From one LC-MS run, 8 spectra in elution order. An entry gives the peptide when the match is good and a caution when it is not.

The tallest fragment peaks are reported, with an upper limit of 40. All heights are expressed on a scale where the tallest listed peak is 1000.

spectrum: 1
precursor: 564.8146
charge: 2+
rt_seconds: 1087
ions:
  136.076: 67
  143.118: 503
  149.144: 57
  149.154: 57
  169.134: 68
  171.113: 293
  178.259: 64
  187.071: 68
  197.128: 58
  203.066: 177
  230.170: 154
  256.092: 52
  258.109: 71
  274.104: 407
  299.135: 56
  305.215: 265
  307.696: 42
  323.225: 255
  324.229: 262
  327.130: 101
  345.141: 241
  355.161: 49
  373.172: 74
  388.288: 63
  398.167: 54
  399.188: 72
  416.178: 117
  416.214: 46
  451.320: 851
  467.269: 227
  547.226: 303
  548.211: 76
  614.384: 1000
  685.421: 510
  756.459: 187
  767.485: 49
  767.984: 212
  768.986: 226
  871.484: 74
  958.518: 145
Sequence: AVSDAAYK[TMTpro]
Match confidence: 0.99
Modifications: a TMTpro tag on K8; Intensity explained: 66%; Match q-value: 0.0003
Assignments:
451.320 → y1 +K[TMTpro]
614.384 → y2 +Y
685.421 → y3 +A
756.459 → y4 +A
871.484 → y5 +D
958.518 → y6 +S
171.113 → b2 +AV
373.172 → b4 +SD
355.161 → b4-18
143.118 → a2
187.071 → internal DA
203.066 → internal SD
256.092 → internal SDA-18
258.109 → internal DAA
274.104 → internal SDA
345.141 → internal SDAA
136.076 → Imm-Y
305.215 → intact tag

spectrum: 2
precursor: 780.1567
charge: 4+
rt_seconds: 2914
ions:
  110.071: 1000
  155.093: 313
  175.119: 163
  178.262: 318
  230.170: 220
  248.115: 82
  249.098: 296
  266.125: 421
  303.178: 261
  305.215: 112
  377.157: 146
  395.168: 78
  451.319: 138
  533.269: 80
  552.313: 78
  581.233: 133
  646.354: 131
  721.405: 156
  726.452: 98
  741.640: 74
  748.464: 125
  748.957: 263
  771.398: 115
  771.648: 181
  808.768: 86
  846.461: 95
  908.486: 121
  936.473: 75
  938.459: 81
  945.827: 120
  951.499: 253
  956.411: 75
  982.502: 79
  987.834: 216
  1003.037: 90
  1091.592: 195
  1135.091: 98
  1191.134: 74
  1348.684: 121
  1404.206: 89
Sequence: HQEGEIFDTEK[TMTpro]EK[TMTpro]YEITEQR
Match confidence: 0.99
Modifications: a TMTpro tag on K11 and a TMTpro tag on K13; Intensity explained: 55%; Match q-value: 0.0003
Assignments:
175.119 → y1 +R
303.178 → y2 +Q
533.269 → y4 +TE
646.354 → y5 +I
938.459 → y7 +YE
721.405 → y12^3
808.768 → y14^3 +FD
846.461 → y15^3 +I
908.486 → y17^3 +GE
951.499 → y18^3 +E
266.125 → b2 +HQ
395.168 → b3 +E
581.233 → b5 +GE
956.411 → b8 +IFD
248.115 → b2-18
249.098 → b2-17
377.157 → b3-18
110.071 → Imm-H
305.215 → intact tag

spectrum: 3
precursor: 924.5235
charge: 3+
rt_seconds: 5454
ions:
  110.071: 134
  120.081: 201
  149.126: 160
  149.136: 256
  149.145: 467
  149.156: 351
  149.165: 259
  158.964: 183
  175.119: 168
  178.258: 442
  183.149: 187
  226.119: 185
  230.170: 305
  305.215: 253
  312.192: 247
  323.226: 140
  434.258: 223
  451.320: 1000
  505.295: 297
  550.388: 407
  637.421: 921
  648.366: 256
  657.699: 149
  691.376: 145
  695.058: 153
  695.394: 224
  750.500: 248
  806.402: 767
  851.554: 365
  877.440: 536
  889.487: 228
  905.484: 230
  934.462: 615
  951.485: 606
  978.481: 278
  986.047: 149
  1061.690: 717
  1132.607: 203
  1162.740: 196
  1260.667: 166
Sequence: EAWDAGK[TMTpro]FASEITPITISVK[TMTpro]
Match confidence: 0.90
Modifications: a TMTpro tag on K7 and a TMTpro tag on K20; Intensity explained: 35%; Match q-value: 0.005
Assignments:
451.320 → y1 +K[TMTpro]
550.388 → y2 +V
637.421 → y3 +S
750.500 → y4 +I
851.554 → y5 +T
1061.690 → y7 +PI
1162.740 → y8 +T
312.192 → internal ITP
120.081 → Imm-F
305.215 → intact tag

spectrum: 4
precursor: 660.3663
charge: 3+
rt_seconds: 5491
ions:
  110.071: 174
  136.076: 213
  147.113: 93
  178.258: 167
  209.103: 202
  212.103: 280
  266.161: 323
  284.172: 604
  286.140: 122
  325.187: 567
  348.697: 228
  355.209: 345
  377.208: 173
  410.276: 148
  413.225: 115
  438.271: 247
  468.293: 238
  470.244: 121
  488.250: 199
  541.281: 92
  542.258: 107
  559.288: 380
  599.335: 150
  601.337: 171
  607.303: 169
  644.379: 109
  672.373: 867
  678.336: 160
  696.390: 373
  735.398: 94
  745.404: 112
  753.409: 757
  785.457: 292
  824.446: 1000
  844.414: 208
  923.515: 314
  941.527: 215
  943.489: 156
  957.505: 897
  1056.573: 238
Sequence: [TMTpro]-GRRM[Oxidation]ELSVGAIQANR picked at isotope +1
Match confidence: 0.20
Close rivals: [TMTpro]-NARM[Oxidation]SAPSLGRFVPR (prob. 0.10); other (prob. 0.70)
Assignments, assuming the first:
488.250 → y4
601.337 → y5 +I
672.373 → y6 +A
470.244 → y4-18

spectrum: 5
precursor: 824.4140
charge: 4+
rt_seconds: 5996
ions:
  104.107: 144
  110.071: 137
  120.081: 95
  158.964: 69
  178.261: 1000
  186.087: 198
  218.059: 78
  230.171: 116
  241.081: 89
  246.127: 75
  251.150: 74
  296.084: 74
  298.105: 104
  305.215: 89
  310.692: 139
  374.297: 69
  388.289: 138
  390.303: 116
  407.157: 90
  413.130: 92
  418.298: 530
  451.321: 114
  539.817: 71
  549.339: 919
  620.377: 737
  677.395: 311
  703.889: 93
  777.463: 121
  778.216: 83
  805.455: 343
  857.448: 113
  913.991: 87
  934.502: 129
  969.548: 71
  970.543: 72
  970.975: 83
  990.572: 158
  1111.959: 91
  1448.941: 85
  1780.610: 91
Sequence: [TMTpro]-LMAGQEDSNGC[Carbamidomethyl]INYEAFVK[TMTpro]HIMAS picked at isotope +1
Match confidence: 0.80
Close rivals: [TMTpro]-LMAGQEDSN[Deamidated]GC[Carbamidomethyl]INYEAFVK[TMTpro]HIMAS (prob. 0.10)
Assignments, assuming the first:
990.572 → y6
857.448 → y12^2
913.991 → y13^2 +I
418.298 → b1 +[TMTpro]-L
549.339 → b2 +M
620.377 → b3 +A
677.395 → b4 +G
805.455 → b5 +Q
934.502 → b6 +E
390.303 → a1
777.463 → a5
186.087 → internal GQ
218.059 → internal GC[Carbamidomethyl]
251.150 → internal HI
407.157 → internal NYE
110.071 → Imm-H
120.081 → Imm-F
305.215 → intact tag

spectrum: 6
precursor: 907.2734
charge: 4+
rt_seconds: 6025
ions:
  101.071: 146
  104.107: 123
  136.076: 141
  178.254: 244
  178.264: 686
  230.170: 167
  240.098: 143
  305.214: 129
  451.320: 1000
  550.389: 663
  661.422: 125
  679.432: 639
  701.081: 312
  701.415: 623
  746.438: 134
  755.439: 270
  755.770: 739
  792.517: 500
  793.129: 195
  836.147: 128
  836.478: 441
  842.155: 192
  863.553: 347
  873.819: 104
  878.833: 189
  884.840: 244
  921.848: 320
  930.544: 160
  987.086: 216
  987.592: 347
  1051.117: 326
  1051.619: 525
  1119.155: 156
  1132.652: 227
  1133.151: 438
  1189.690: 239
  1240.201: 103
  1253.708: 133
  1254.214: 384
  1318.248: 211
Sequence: [TMTpro]-K[TMTpro]SPTGPLDRDALLQ[Deamidated]YLEQQALEVK[TMTpro]
Match confidence: 0.40
Close rivals: other (prob. 0.60)
Assignments:
451.320 → y1 +K[TMTpro]
550.389 → y2 +V
679.432 → y3 +E
792.517 → y4 +L
863.553 → y5 +A
930.544 → b12^2
987.086 → b13^2 +L
1051.619 → b14^2 +Q[Deamidated]
701.415 → b14^3
1133.151 → b15^2 +Y
755.770 → b15^3
1189.690 → b16^2 +L
1254.214 → b17^2 +E
836.478 → b17^3
1318.248 → b18^2 +Q
921.848 → b19^3 +Q
661.422 → y3-18
101.071 → Imm-Q
136.076 → Imm-Y
305.214 → intact tag
987.592 → b13^2 M+1

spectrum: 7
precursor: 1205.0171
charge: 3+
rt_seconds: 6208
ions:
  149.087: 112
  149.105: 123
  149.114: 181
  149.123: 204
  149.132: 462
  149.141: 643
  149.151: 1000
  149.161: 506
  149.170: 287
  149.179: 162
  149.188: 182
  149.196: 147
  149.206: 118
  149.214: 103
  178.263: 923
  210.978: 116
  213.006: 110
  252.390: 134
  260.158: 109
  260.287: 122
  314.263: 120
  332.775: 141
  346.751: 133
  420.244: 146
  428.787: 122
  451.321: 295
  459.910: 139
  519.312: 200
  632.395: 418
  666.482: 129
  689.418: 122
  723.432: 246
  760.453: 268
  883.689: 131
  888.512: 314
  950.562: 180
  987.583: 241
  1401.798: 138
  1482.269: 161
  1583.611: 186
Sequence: [TMTpro]-DVLGAQVSEVVPLPEHGVSVVFVNLGNTK[TMTpro] picked at isotope +1
Match confidence: 0.90
Modifications: a TMTpro tag on the N-terminus and a TMTpro tag on K29; Intensity explained: 27%; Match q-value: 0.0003
Assignments:
451.321 → y1 +K[TMTpro]
723.432 → y4 +GNT
950.562 → y6 +NL
420.244 → b1 +[TMTpro]-D
519.312 → b2 +V
632.395 → b3 +L
689.418 → b4 +G
760.453 → b5 +A
888.512 → b6 +Q
987.583 → b7 +V
1401.798 → b11

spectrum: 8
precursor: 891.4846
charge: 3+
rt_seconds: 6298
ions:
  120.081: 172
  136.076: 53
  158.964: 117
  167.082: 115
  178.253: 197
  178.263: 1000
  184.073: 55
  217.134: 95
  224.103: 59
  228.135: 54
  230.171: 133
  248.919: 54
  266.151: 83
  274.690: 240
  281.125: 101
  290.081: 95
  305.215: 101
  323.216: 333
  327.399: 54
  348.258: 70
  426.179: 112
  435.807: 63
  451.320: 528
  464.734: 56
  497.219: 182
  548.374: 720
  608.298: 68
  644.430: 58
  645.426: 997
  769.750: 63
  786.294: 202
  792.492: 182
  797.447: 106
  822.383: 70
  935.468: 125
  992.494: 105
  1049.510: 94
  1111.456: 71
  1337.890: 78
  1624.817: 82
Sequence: unassigned

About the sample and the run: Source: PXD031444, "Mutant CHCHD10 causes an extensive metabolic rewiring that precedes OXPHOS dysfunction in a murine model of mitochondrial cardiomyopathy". The sample analysed here came from Mus musculus. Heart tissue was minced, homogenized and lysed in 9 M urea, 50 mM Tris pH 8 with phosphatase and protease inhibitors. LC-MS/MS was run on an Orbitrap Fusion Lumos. Recorded for this sample: material: heart. Protease used: trypsin. Fragmentation: HCD; instrument: Orbitrap Fusion Lumos.